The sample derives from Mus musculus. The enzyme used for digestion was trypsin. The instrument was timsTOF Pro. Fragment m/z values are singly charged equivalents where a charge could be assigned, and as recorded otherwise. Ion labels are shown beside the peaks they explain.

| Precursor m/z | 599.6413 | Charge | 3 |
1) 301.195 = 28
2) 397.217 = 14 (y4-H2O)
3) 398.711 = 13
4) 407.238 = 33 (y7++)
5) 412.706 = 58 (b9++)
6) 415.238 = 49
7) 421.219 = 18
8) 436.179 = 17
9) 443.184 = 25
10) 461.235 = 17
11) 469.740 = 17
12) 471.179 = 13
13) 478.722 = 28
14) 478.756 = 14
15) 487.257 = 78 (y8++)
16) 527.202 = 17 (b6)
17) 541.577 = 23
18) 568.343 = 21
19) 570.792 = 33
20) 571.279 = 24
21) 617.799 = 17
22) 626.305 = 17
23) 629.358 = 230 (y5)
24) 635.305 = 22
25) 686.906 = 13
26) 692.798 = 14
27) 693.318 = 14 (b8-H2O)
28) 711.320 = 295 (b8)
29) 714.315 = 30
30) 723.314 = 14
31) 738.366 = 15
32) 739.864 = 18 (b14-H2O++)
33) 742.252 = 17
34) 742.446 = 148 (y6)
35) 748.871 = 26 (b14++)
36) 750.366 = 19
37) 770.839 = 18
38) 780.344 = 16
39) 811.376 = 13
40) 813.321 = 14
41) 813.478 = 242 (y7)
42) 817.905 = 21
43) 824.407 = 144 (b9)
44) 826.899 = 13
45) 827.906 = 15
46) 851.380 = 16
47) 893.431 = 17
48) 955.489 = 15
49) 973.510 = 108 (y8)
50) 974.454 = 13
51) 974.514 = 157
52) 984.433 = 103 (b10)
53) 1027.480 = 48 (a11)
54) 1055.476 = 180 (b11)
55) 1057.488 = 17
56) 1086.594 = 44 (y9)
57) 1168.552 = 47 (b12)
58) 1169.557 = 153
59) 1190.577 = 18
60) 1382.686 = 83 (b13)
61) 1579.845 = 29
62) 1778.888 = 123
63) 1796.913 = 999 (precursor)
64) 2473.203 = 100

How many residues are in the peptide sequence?
The peptide is 17 residues long.

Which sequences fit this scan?
SMGGHGALIC[Carbamidomethyl]ALK[hydroxyisobutyryl]NPGK
Match probability: 90%
Next best: none close